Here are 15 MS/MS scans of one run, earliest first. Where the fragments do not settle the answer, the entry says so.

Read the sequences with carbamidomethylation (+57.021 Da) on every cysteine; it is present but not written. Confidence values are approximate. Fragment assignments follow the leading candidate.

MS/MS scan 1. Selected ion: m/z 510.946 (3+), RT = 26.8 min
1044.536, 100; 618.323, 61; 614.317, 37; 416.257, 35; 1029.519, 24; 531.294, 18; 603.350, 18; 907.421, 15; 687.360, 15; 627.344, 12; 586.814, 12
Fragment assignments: y4 (416.257) | y5 +D (531.294) | y6 +S (618.323) | y10 (1044.536) | y11²⁺ +K (586.814)
Sequence: SALSKPESISDAAVR 0.90
Modified residues: none; Matched intensity: 65%; Cleavages seen: 5 of 14; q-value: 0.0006; Neutral mass: 1529.816 Da; Order not fixed by the main ion series: S1-S4, P6-I9, A12-R15

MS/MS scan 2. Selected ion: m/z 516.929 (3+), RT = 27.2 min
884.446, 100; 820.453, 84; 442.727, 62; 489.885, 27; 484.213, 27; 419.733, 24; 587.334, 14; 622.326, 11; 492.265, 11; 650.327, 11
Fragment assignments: y5 (650.327) | y7 +PH (884.446) | y7²⁺ (442.727) | y8²⁺ +V (492.265) | y10²⁺ +M[+15.9949]L (622.326) | y7-CH4SO (820.453)
Sequence: YAAM[+15.9949]LVPHQM[+15.9949]SLR 0.90
Modified residues: oxidation on M4 and oxidation on M10; Matched intensity: 75%; Cleavages seen: 4 of 12; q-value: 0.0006; Neutral mass: 1547.765 Da; Order not fixed by the main ion series: Y1-A3, M4-L5, P7-H8, Q9-R13

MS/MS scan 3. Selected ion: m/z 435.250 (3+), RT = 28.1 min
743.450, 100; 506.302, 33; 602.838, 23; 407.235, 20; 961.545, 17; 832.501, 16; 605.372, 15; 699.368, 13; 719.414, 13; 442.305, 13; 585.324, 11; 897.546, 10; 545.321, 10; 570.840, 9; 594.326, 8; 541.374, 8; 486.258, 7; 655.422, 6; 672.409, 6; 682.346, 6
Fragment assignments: y3 +M[+15.9949]IK (407.235) | y4 +V (506.302) | y5 +V (605.372) | y6 +N (719.414) | y7 +L (832.501) | y8 +E (961.545) | y9²⁺ +K (545.321) | y10²⁺ +D (602.838) | b5 (585.324) | b6 +N (699.368) | y4-CH4SO (442.305) | y5-CH4SO (541.374) | y8-CH4SO (897.546) | y10-CH4SO²⁺ (570.840) | y10-NH3²⁺ (594.326) | b6-NH3 (682.346) | internal DKEL (486.258)
Sequence: VDKELNVVM[+15.9949]IK 0.99
Modified residues: oxidation on M9; Matched intensity: 67%; Cleavages seen: 8 of 10; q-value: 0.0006; Neutral mass: 1302.728 Da; Order not fixed by the main ion series: M9-K11

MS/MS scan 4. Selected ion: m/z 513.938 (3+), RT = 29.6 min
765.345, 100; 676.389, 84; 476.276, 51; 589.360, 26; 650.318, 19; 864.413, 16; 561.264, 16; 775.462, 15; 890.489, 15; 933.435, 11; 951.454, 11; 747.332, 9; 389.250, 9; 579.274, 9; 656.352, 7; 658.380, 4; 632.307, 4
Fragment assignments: y4 (476.276) | y5 +I (589.360) | y6 +S (676.389) | y7 +V (775.462) | y8 +D (890.489) | b5 (579.274) | b6 +A (650.318) | b7 +D (765.345) | b8 +V (864.413) | b9 +S (951.454) | y6-H2O (658.380) | b5-H2O (561.264) | b6-H2O (632.307) | b7-H2O (747.332) | b9-H2O (933.435)
Sequence: KGYETADVSISLEK 0.90
Modified residues: none; Matched intensity: 96%; Cleavages seen: 6 of 13; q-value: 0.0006; Neutral mass: 1538.792 Da; Order not fixed by the main ion series: K1-T5, S11-K14

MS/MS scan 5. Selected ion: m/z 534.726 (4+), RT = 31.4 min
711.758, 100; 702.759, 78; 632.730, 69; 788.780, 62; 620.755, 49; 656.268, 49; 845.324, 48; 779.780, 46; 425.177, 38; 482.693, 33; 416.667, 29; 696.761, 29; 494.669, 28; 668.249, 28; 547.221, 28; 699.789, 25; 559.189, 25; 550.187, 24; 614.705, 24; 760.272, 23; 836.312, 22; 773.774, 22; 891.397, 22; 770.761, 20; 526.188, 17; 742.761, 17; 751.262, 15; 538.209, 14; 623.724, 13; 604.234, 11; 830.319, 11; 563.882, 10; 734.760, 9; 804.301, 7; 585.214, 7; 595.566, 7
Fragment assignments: -
Sequence: not identified
Neutral mass: 2134.875 Da

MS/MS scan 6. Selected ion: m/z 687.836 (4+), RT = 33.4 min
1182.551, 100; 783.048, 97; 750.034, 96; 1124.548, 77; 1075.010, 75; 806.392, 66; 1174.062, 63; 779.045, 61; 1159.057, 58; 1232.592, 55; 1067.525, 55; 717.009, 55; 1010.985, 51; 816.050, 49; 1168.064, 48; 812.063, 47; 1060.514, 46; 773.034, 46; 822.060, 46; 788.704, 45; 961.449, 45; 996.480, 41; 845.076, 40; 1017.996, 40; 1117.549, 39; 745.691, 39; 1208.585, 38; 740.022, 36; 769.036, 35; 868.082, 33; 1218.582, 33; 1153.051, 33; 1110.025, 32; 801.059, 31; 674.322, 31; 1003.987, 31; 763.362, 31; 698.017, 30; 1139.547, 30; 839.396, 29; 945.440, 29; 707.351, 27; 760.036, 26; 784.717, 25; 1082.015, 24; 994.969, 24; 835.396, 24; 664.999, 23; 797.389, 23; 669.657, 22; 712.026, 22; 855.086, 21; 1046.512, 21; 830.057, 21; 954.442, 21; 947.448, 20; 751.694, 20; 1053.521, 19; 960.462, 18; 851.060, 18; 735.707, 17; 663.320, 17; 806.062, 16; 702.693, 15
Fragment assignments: -
Sequence: unassigned
Neutral mass: 2747.315 Da

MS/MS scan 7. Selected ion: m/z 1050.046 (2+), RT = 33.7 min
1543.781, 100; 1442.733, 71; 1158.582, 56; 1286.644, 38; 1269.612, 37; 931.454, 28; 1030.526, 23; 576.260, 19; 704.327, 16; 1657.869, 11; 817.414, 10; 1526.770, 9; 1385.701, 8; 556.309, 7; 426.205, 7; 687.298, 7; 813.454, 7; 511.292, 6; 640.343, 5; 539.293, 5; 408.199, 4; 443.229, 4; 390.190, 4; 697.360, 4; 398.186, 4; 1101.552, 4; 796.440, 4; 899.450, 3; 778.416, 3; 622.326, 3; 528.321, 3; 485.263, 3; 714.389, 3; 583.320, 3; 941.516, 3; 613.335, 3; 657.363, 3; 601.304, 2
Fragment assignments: y5 (576.260) | y6 +Q (704.327) | y7 +I (817.414) | y8 +N (931.454) | y9 +V (1030.526) | y10 +A (1101.552) | y11 +G (1158.582) | y12 +Q (1286.644) | y13 +V (1385.701) | y14 +G (1442.733) | y15 +T (1543.781) | b5 (443.229) | b6 +L (556.309) | b7 +T (657.363) | b8 +G (714.389) | b9 +V (813.454) | b10 +Q (941.516) | y6-NH3 (687.298) | y12-NH3 (1269.612) | y15-NH3 (1526.770) | b5-NH3 (426.205) | b6-NH3 (539.293) | b7-NH3 (640.343) | b8-NH3 (697.360) | a6 (528.321)
Sequence: AGISNLTGVQGAVNIQGEDQK 0.99
Modified residues: none; Matched intensity: 90%; Cleavages seen: 12 of 20; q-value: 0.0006; Neutral mass: 2098.077 Da; Order not fixed by the main ion series: A1-N5, G17-K21

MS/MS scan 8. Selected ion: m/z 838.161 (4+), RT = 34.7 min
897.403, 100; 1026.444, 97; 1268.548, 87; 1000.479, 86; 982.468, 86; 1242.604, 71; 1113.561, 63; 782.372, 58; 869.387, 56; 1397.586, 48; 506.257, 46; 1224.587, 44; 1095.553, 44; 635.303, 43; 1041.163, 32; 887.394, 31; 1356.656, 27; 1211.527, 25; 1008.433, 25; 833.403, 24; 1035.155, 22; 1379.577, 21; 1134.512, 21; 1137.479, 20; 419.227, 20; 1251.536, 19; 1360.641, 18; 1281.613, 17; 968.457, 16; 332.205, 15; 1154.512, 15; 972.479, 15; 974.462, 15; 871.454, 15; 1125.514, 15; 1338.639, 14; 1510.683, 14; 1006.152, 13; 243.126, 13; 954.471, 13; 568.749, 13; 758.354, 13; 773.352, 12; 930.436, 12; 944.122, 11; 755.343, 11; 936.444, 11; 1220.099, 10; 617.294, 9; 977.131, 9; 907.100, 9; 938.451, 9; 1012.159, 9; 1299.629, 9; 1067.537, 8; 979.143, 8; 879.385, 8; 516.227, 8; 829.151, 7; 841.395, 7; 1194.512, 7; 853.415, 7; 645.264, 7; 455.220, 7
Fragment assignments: -
Sequence: no reliable match
Neutral mass: 3348.615 Da

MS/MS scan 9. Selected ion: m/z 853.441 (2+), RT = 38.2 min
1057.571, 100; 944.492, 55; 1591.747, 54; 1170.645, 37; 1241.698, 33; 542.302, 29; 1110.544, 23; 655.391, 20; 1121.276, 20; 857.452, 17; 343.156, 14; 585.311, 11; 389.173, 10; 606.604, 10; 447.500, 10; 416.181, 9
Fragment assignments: y5 (542.302) | y6 +I (655.391) | y8 +SD (857.452) | y9 +S (944.492) | y10 +I (1057.571) | y11 +L (1170.645) | y12 +A (1241.698) | b6-CH4SO (585.311)
Sequence: M[+15.9949]GLM[+15.9949]ALISSDIPGVNR 0.90
Modified residues: oxidation on M1 and oxidation on M4; Matched intensity: 67%; Cleavages seen: 7 of 15; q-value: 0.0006; Neutral mass: 1704.867 Da; Order not fixed by the main ion series: M1-M4, S9-D10, P12-R16

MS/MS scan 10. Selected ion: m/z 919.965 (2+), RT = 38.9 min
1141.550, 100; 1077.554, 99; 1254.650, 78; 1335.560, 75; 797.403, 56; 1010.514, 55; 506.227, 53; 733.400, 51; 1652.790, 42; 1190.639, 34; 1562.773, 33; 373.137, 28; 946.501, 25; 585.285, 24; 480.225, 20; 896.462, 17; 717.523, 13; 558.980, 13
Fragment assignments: y4 (480.225) | y7 +GFI (797.403) | y8 +V (896.462) | y9 +N (1010.514) | y10 +M (1141.550) | y11 +I (1254.650) | b5 (585.285) | y7-CH4SO (733.400) | y10-CH4SO (1077.554) | y11-CH4SO (1190.639) | y14-CH4SO (1562.773) | internal DEQ (373.137)
Sequence: LVDEQIMNVGFISM[+15.9949]AR 0.90
Modified residues: oxidation on M14; Matched intensity: 73%; Cleavages seen: 6 of 15; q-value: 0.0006; Neutral mass: 1837.915 Da; Order not fixed by the main ion series: L1-Q5, G10-I12, S13-R16

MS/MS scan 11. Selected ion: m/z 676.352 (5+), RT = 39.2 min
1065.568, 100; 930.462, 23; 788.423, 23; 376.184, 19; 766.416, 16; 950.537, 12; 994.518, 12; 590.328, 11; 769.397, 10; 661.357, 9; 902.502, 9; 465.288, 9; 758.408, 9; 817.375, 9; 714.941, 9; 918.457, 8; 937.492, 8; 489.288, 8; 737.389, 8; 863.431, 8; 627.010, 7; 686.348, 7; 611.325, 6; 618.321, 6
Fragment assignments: -
Sequence: no peptide assigned
Neutral mass: 3376.724 Da

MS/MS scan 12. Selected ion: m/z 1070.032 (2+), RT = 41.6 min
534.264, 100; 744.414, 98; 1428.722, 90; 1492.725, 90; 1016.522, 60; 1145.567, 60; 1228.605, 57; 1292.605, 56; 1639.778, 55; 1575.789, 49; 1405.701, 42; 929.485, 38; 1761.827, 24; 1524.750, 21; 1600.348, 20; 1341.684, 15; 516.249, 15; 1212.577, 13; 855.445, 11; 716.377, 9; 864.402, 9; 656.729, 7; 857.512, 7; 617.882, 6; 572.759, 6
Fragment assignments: y4 (534.264) | y6 +PL (744.414) | y8 +GQ (929.485) | y9 +S (1016.522) | y10 +E (1145.567) | y11 +M[+15.9949] (1292.605) | y12 +L (1405.701) | y14 +FS (1639.778) | b14 (1492.725) | y4-H2O (516.249) | y7-NH3 (855.445) | y11-CH4SO (1228.605) | y12-CH4SO (1341.684) | y13-CH4SO (1428.722) | y14-CH4SO (1575.789) | b7-H2O (716.377)
Sequence: ISLGEFSLM[+15.9949]ESGQPLPFDR 0.99
Modified residues: oxidation on M9; Matched intensity: 88%; Cleavages seen: 9 of 18; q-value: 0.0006; Neutral mass: 2138.049 Da; Order not fixed by the main ion series: I1-E5, F6-S7, G12-Q13, P16-R19

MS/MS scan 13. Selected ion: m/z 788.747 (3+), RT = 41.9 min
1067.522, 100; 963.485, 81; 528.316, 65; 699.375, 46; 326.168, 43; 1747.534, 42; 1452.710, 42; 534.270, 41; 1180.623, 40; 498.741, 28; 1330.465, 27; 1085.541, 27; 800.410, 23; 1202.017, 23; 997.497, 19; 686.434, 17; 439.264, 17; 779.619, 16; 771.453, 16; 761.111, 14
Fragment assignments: y7 (699.375) | y8 +T (800.410) | y11 +GDI (1085.541) | b9²⁺ (498.741) | b10 +A (1067.522) | b10²⁺ (534.270) | b11 +I (1180.623)
Sequence: M[+15.9949]AIVHDIAEAIVGDITPSDGVPK 0.90
Modified residues: oxidation on M1; Matched intensity: 42%; Cleavages seen: 6 of 22; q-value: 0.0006; Neutral mass: 2363.219 Da; Order not fixed by the main ion series: M1-E9, G13-I15, P17-K23

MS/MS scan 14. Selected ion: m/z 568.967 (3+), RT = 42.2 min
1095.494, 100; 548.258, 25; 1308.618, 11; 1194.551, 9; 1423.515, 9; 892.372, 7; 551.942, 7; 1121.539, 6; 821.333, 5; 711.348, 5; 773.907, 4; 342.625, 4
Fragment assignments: -
Sequence: no confident match
Neutral mass: 1703.879 Da

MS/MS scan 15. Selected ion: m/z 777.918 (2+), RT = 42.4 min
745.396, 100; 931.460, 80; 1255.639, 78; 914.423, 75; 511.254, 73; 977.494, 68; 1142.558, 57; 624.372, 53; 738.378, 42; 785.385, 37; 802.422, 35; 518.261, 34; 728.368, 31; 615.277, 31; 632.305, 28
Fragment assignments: y6 (624.372) | b5 (518.261) | b6 +N (632.305) | b7 +L (745.396) | b8 +G (802.422) | b9 +E (931.460) | b11 +PN (1142.558) | b12 +I (1255.639) | b6-NH3 (615.277) | b7-NH3 (728.368) | b8-NH3 (785.385) | b9-NH3 (914.423)
Sequence: AEAFVNLGEPNIPIA 0.99
Modified residues: none; Matched intensity: 78%; Cleavages seen: 7 of 14; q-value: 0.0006; From protein: Superoxide dismutase [Fe] 3, chloroplastic (FSD3, Q9FMX0); Neutral mass: 1553.821 Da; Order not fixed by the main ion series: A1-V5, P10-N11, P13-A15

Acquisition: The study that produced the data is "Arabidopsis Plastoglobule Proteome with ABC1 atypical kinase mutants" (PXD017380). The sample analysed here came from Arabidopsis thaliana. The study asks how loss of ABC1 atypical kinases changes the protein composition of chloroplast plastoglobules and thylakoids in Arabidopsis. Wild type and null mutants abc1k1, abc1k3 and abc1k6 were grown on soil, and plastoglobule and thylakoid proteins were separated on two gels (biological replicates). Each lane was cut into gel slices and analysed by label-free LC-MS/MS. Experimental condition: strain: Col-0; time: 2.5 weeks growth; medium: soil, 16 hour photoperiod. The digest was prepared with trypsin. Measurements were performed with Q Exactive as the instrument.